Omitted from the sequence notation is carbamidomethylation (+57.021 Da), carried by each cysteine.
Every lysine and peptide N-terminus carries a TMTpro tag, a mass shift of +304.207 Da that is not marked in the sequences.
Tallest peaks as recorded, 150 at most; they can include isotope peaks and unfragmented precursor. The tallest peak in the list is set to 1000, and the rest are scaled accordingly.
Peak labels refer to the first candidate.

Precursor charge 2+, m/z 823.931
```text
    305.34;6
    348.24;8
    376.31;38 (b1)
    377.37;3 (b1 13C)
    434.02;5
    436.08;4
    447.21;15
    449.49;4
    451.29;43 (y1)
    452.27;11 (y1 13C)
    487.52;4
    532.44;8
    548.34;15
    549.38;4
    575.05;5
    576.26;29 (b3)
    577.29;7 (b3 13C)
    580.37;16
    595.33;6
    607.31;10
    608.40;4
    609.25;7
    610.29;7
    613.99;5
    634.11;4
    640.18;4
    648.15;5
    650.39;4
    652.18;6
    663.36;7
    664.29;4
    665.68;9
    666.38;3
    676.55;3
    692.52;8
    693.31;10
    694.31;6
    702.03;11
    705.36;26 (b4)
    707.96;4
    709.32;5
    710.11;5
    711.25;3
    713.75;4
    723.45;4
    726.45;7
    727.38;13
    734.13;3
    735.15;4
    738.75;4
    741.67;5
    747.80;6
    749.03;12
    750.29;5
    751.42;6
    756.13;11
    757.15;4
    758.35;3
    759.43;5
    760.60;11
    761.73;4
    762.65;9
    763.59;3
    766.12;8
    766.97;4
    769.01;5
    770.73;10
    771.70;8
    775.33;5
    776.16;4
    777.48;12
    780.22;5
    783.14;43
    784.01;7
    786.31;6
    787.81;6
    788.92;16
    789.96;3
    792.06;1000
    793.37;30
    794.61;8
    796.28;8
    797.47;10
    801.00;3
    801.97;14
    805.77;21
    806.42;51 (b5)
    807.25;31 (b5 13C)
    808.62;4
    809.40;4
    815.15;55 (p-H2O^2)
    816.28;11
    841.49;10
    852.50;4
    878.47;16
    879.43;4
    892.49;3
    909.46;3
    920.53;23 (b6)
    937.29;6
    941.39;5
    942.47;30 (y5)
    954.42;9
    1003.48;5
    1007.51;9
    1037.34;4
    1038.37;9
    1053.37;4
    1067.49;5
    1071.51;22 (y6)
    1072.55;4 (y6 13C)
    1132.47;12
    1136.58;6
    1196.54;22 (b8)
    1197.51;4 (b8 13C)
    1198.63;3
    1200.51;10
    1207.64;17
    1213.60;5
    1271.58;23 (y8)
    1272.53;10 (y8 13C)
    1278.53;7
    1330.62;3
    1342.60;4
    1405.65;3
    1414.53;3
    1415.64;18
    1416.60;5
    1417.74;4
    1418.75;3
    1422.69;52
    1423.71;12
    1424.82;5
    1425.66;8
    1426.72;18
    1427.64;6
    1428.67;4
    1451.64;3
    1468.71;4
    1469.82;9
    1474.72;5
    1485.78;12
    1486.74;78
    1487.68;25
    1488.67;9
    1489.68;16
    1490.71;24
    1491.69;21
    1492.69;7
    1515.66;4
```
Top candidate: AAEETNM(+15.99)EK
How sure: confident
Other candidates: none
Mods: oxidation on M7 | Share of listed intensity explained: 17% | Bonds covered: 6 of 8 | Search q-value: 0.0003 | Protein's organism: Homo sapiens | Order not shown by the fragments: A2-E3, M7-E8

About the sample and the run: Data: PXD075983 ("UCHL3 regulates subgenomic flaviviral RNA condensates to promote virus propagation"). The sample comes from Homo sapiens. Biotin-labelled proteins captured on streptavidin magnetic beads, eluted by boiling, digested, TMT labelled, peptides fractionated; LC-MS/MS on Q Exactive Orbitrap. The digesting enzyme was trypsin. Mass spectrometer Q Exactive HF, fragmentation CID. The fragment scans are low resolution (about ±0.5 m/z).